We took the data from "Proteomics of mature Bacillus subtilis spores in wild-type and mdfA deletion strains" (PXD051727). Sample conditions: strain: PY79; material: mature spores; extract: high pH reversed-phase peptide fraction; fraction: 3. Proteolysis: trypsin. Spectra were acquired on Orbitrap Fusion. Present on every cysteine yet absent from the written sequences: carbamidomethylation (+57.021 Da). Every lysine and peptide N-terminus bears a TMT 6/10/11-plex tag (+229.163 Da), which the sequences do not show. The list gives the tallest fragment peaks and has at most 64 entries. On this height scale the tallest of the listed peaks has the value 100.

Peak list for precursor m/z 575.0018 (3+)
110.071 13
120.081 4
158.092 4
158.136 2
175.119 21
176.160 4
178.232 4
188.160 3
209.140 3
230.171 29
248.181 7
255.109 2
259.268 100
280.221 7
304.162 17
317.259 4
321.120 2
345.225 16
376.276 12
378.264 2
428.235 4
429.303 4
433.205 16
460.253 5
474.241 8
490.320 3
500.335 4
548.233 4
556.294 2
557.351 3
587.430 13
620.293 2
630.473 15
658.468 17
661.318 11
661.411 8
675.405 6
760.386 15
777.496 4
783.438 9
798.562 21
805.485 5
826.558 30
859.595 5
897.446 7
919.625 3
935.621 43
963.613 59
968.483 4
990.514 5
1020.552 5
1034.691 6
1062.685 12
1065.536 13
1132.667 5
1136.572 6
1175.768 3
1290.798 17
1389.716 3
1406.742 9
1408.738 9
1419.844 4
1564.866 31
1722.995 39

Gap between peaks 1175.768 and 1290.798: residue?
The separation is 115.030, consistent with aspartate (D) at residue mass 115.027.

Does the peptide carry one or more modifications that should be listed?
No modifications to list.

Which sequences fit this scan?
KAPAHVIDEER [confident]

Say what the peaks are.
imm H 110.071
y1-NH3 158.092
y1 175.119
intact tag 230.171
y2 304.162
b3(2+) 378.264
y3 433.205
y4 548.233
b1 587.430
a2 630.473
b2 658.468
y5 661.318
y6 760.386
a4 798.562
b4 826.558
y7 897.446
a5 935.621
b5 963.613
y8 968.483
a6 1034.691
b6 1062.685
y9 1065.536
y10 1136.572
b7 1175.768
b8 1290.798
b9 1419.844
precursor 1722.995

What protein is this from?
Valine--tRNA ligase (valS, Q05873), residues 848 to 858.

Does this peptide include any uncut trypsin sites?
The number of missed sites is 1: after K1.

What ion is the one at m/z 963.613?
For m/z 963.613, the assignment is b5: the first 5 residues (KAPAH), charge 1+.